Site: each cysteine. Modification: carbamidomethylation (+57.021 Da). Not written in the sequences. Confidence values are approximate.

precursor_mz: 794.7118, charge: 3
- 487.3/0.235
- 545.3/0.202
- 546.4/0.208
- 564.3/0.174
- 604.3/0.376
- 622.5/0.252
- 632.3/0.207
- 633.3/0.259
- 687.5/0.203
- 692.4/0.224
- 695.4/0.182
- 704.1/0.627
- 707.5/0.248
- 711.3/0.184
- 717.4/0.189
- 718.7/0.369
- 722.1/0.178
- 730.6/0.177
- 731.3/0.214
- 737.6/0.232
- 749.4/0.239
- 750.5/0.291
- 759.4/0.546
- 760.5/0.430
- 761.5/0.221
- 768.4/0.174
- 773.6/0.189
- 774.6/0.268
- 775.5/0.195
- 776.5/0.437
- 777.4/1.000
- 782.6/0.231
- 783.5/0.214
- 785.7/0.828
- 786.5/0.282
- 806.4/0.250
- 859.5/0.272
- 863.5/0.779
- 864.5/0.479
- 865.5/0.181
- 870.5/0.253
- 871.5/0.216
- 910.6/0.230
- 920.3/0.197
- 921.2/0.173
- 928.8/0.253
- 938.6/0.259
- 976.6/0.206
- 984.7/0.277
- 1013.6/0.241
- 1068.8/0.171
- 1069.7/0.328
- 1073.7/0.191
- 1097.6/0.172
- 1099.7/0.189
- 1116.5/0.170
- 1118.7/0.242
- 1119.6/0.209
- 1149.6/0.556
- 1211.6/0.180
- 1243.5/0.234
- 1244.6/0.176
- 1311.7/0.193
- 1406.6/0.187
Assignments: y5 564.3; y7 692.4; y8 749.4; y9 806.4; y10 863.5; y11 976.6; b12 1243.5; b12^2+ 622.5; b13 1406.6; b13^2+ 704.1; b20^2+ 938.6; b23^2+ 1118.7; y5-18 546.4; y8-18 731.3; y10 iso1 864.5; b12 iso1 1244.6
Possible identities:
- VAAQVDDGPCVMYIGGGGAGNFVK: 0.90
Precursor mass error: -0.3 ppm
Share of listed intensity explained: 26%

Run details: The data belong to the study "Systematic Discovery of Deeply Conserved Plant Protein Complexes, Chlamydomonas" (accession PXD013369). The sample was sourced from Chlamydomonas reinhardtii. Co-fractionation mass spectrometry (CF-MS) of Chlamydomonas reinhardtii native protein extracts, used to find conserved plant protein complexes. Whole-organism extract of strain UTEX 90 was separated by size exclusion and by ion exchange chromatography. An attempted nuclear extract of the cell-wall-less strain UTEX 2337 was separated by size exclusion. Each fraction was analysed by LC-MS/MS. Sample details: run type: fraction series; material: whole cells; fraction: 50. The peptides result from digestion with trypsin. Frag. method: CID. Expect fragment mass errors of up to 0.5 m/z.